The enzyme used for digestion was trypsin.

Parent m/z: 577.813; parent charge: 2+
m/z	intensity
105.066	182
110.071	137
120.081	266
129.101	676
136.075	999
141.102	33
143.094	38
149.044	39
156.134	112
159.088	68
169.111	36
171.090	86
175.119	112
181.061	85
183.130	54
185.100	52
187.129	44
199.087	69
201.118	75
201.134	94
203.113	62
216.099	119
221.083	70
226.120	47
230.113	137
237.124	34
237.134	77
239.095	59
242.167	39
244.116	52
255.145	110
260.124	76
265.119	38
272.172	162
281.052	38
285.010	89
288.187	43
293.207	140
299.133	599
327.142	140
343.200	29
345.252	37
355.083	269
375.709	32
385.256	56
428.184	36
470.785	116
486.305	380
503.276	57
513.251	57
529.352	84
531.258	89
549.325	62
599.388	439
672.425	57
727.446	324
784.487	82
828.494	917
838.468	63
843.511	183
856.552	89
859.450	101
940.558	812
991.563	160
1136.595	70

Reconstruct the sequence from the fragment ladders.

The precursor is at m/z 577.813, its charge is 2+, and its neutral mass is 1153.611 Da.

y-ion series, C-terminus onward, starting at 19.018 (water plus a proton):
y1 175.119: +156.101 = R
y2 272.172: +97.053 = P
y3 385.256: +113.084 = L/I
y4 486.305: +101.049 = T
y5 599.388: +113.083 = L/I
y6 727.446: +128.058 = Q
y7 828.494: +101.048 = T
y8 991.563: +163.069 = Y
The whole peptide (MH+) lies 163.06 above the last y ion, matching Y

With a calculated mass of 1153.613 Da, YYTQITLPR is the matched peptide. Caveat: nothing in these steps tells L from I.

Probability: 99%
Identified fragments: 136.075 imm(Y), 828.494 y7, 599.388 y5, 486.305 y4, 727.446 y6, 272.172 y2, 991.563 y8, 230.113 internal-TQ, 175.119 y1, 255.145 y2-NH3, 385.256 y3, 265.119 internal-YT, 428.184 b3, 237.124 internal-YT-CO, 343.200 internal-TQI